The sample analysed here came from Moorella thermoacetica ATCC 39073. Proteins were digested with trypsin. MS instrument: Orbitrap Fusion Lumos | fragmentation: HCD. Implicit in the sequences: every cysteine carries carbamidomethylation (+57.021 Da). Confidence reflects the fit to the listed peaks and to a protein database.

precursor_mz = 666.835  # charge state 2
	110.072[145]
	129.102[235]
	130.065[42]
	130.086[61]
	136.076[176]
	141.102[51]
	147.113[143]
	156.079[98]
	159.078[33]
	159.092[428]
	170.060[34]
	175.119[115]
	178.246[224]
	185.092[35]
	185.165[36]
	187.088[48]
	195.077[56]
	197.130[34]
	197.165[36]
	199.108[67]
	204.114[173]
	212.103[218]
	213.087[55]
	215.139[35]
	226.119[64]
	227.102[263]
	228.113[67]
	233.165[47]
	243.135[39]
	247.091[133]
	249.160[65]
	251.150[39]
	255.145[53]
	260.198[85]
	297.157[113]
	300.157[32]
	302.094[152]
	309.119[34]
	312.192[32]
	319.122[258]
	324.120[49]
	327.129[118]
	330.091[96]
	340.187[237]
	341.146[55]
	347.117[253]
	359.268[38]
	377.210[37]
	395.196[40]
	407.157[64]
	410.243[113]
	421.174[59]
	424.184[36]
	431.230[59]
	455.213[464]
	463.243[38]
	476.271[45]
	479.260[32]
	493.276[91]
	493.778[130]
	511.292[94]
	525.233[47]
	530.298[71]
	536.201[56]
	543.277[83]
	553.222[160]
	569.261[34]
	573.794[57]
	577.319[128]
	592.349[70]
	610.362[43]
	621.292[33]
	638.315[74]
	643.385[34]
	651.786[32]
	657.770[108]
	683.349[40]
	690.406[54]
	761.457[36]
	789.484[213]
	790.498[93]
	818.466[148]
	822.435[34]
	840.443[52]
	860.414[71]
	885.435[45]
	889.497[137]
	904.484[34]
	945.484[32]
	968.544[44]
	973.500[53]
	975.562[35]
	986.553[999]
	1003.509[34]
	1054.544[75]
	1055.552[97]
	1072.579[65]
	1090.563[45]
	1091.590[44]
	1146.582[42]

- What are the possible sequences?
  - WCPAGAITVTEK, 0.99

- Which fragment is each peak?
  129.102 -> y1-H2O; 130.086 -> y1-NH3; 147.113 -> y1; 159.092 -> immonium W; 226.119 -> internal-PAG; 297.157 -> internal-PAGA; 319.122 -> a2; 347.117 -> b2; 410.243 -> internal-PAGAI; 476.271 -> y4; 493.778 -> y10²⁺; 573.794 -> y11²⁺; 577.319 -> y5; 690.406 -> y6; 818.466 -> y8; 889.497 -> y9; 968.544 -> y10-H2O; 986.553 -> y10; 1146.582 -> y11
Likely co-fragmented peptide: KLDADPGYLVIK, charge 2, m/z 666.38; its peaks: 260.198 -> y2; 359.268 -> y3; 543.277 -> b5; 789.484 -> y7; 860.414 -> b8; 973.500 -> b9